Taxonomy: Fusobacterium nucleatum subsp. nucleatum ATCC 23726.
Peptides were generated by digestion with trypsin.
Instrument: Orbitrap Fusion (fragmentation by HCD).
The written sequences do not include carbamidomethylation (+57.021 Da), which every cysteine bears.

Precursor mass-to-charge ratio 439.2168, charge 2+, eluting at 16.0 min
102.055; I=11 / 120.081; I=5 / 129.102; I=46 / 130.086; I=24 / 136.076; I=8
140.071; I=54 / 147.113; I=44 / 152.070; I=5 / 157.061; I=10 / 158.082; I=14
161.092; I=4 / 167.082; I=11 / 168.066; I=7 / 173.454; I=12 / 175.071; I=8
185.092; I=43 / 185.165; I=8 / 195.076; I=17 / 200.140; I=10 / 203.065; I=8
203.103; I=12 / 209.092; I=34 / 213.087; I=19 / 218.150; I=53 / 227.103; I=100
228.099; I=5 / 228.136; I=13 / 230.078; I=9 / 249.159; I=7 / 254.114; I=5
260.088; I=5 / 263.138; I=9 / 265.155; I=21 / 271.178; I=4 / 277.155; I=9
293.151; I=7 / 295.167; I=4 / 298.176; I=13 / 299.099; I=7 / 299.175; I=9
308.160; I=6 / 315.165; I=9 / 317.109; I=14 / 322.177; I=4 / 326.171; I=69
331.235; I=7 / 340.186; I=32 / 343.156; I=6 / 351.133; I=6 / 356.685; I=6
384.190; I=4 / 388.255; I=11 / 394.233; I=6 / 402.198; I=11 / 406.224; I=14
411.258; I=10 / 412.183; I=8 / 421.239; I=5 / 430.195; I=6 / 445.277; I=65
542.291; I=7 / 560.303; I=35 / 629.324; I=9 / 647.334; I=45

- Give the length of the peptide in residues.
  9 residues.

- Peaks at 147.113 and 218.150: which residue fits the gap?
  A difference of 71.037 is observed; it matches alanine (A), residue mass 71.037.

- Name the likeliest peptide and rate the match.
  ETSDGGLAK - confident

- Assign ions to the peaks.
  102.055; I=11 [a1] / 120.081; I=5 [?] / 129.102; I=46 [y1-H2O] / 130.086; I=24 [y1-NH3] / 136.076; I=8 [?]
140.071; I=54 [?] / 147.113; I=44 [y1] / 152.070; I=5 [?] / 157.061; I=10 [?] / 158.082; I=14 [?]
161.092; I=4 [?] / 167.082; I=11 [?] / 168.066; I=7 [?] / 173.454; I=12 [?] / 175.071; I=8 [?]
185.092; I=43 [?] / 185.165; I=8 [?] / 195.076; I=17 [?] / 200.140; I=10 [y2-H2O] / 203.065; I=8 [?]
203.103; I=12 [a2] / 209.092; I=34 [?] / 213.087; I=19 [b2-H2O] / 218.150; I=53 [y2] / 227.103; I=100 [?]
228.099; I=5 [?] / 228.136; I=13 [int(GGL)] / 230.078; I=9 [int(DGG)] / 249.159; I=7 [?] / 254.114; I=5 [?]
260.088; I=5 [int(SDG)] / 263.138; I=9 [?] / 265.155; I=21 [?] / 271.178; I=4 [?] / 277.155; I=9 [?]
293.151; I=7 [?] / 295.167; I=4 [?] / 298.176; I=13 [?] / 299.099; I=7 [?] / 299.175; I=9 [?]
308.160; I=6 [?] / 315.165; I=9 [y7-H2O²⁺] / 317.109; I=14 [int(SDGG)] / 322.177; I=4 [?] / 326.171; I=69 [?]
331.235; I=7 [y3] / 340.186; I=32 [?] / 343.156; I=6 [?] / 351.133; I=6 [?] / 356.685; I=6 [?]
384.190; I=4 [?] / 388.255; I=11 [y4] / 394.233; I=6 [?] / 402.198; I=11 [?] / 406.224; I=14 [?]
411.258; I=10 [?] / 412.183; I=8 [?] / 421.239; I=5 [?] / 430.195; I=6 [?] / 445.277; I=65 [y5]
542.291; I=7 [y6-H2O] / 560.303; I=35 [y6] / 629.324; I=9 [y7-H2O] / 647.334; I=45 [y7]

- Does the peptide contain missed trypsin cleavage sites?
  Missed sites: 0.

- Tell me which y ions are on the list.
  y1, y2, y3, y4, y5, y6 and y7.

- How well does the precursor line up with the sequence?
  m/z (calc) = 439.2167; error = +0.2 ppm.